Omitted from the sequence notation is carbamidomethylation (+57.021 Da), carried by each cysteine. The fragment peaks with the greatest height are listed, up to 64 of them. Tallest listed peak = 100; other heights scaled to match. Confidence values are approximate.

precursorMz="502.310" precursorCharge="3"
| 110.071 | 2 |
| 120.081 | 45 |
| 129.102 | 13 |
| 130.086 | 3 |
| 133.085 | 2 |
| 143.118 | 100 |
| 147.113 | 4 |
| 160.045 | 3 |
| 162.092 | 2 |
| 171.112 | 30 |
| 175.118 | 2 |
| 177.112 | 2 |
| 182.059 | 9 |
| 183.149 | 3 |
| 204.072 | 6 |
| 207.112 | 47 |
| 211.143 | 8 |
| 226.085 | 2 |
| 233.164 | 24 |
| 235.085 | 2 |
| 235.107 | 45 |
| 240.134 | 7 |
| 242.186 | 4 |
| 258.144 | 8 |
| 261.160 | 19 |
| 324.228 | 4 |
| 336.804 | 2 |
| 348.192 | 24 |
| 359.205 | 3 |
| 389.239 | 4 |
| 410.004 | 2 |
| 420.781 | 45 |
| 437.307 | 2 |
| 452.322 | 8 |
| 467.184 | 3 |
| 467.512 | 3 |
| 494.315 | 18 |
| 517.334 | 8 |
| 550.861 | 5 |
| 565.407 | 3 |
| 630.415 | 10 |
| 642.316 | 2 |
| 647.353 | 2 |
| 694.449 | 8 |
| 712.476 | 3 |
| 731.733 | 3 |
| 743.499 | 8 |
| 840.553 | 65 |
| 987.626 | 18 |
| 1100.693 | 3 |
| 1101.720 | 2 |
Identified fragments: y1 +K (147.113) | y3 +LE (389.239) | y4 +K (517.334) | y5 +L (630.415) | y6 +L (743.499) | y7 +P (840.553) | y7^2 (420.781) | y8 +F (987.626) | y8^2 (494.315) | y9^2 +L (550.861) | b2 +GL (171.112) | b3 +S (258.144) | y1-H2O (129.102) | y1-NH3 (130.086) | b3-H2O (240.134) | b6-H2O (647.353) | a2 (143.118) | PL-CO internal (183.149) | SF-CO internal (207.112) | PL internal (211.143) | FL-CO internal (233.164) | SF internal (235.107) | LK internal (242.186) | FL internal (261.160) | PLL internal (324.228) | LSF internal (348.192) | PLLK internal (452.322) | PLLKL internal (565.407) | PLLKLE internal (694.449) | imm. F (120.081)
Sequence: GLSFLFPLLKLEK
Reliability: confident
Modifications: none
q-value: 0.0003
Protein's organism: Mus musculus
Precursor neutral mass: 1503.908 Da
Order not fixed by the main ion series: G1-L2, L11-E12

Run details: Species: Mus musculus. The peptides come from proteins digested with trypsin. Mass spectrometer: Q Exactive. Fragmentation method: HCD.